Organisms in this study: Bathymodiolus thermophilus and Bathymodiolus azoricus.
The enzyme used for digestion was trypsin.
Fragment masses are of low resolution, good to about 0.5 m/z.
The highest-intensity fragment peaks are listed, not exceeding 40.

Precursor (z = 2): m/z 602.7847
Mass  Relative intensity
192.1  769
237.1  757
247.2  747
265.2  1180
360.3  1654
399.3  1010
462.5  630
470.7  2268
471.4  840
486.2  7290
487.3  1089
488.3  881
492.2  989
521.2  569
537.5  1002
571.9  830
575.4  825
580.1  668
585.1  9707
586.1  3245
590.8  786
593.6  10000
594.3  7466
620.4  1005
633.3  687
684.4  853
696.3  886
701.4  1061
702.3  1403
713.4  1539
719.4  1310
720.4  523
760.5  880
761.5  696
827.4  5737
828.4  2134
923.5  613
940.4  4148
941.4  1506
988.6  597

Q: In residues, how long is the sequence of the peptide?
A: Its length is 10 residues.

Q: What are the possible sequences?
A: YTINQVSENH 0.99

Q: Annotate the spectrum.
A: 237.1 a2, 247.2 b2-H2O, 265.2 b2, 360.3 b3-H2O, 399.3 y3, 470.7 y8++, 486.2 y4, 487.3 y4 M+1, 492.2 b4, 521.2 y9++, 593.6 prec-H2O++, 620.4 b5, 696.3 y6-NH3, 701.4 b6-H2O, 702.3 b6-NH3, 713.4 y6, 719.4 b6, 720.4 b6 M+1, 827.4 y7, 828.4 y7 M+1, 923.5 y8-NH3, 940.4 y8, 941.4 y8 M+1

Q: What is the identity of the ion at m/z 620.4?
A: The peak at m/z 620.4 comes from b5, that is, the first 5 residues (YTINQ), charge 1+.

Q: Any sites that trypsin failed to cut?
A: No, none.

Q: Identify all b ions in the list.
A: b2, b4, b5 and b6.

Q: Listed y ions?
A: y3, y4, y6, y7, y8 and y9.